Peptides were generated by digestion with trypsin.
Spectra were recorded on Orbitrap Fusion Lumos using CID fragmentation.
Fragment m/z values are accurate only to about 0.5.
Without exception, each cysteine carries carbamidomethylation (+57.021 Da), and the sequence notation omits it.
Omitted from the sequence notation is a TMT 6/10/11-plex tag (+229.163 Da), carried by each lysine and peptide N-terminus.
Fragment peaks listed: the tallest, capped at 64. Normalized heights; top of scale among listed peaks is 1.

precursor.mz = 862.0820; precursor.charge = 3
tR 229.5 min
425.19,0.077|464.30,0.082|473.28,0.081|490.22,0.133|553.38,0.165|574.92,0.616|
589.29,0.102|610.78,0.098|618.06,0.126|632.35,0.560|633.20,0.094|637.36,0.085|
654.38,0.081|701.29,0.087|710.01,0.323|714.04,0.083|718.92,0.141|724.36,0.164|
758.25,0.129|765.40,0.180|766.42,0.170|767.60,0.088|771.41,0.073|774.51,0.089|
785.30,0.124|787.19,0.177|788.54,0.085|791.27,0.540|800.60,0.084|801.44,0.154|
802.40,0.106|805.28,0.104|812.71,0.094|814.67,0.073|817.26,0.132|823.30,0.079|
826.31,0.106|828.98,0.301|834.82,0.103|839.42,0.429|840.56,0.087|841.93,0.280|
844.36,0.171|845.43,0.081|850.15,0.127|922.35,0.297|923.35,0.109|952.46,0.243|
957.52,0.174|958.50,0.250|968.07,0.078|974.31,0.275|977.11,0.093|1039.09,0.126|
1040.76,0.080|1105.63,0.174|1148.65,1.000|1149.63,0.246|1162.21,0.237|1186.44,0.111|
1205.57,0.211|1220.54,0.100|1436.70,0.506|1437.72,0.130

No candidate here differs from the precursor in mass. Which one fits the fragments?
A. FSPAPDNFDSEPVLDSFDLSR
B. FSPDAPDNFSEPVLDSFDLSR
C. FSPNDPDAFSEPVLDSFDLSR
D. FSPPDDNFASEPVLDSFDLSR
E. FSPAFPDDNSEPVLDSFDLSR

The answer is A, FSPAPDNFDSEPVLDSFDLSR. In terms of matched b and y ions, the counts are 15 for A, 11 for B, 10 for C, 11 for D and 12 for E.

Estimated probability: 99%
Labelled peaks:
| m/z | ion |
|---|---|
| 464.30 | b2 |
| 473.28 | y4-NH3 |
| 490.22 | y4 |
| 574.92 | y10++ |
| 632.35 | b4 |
| 633.20 | b4 isotope |
| 637.36 | y5 |
| 654.38 | b10++ |
| 710.01 | b11-H2O++ |
| 718.92 | b11++ |
| 724.36 | y6 |
| 839.42 | y7 |
| 840.56 | y7 isotope |
| 844.36 | b6 |
| 845.43 | b6 isotope |
| 952.46 | y8 |
| 958.50 | b7 |
| 968.07 | y17-H2O++ |
| 977.11 | y17++ |
| 1039.09 | b17-H2O++ |
| 1105.63 | b8 or b18++ |
| 1148.65 | y10 |
| 1149.63 | y10 isotope |
| 1162.21 | b19++ |
| 1205.57 | b20++ |
| 1220.54 | b9 |
| 1436.70 | b11 |
| 1437.72 | b11 isotope |